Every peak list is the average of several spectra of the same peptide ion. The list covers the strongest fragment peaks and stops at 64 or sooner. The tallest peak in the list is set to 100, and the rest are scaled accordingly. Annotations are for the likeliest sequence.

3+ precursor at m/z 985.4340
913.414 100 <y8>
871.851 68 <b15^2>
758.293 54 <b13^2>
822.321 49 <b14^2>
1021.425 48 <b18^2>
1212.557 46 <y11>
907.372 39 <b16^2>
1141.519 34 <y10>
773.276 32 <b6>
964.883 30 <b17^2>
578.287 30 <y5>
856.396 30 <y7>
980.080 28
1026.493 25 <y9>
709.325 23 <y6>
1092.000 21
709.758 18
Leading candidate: MHWTGC(+57.02)PNSC(+57.02)GQVQVADIGFMGC(+57.02)LTK (confidence 0.90)
Calculated monoisotopic mass: 2953.2802 Da; Share of listed intensity explained: 90%; Cleavages seen: 10 of 25; Taxon: Zea mays; Stretches of unproven order: M1-C6, P7-V13, G22-K26

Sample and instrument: The sample is from Zea mays. The technique used to fragment the peptides was CID.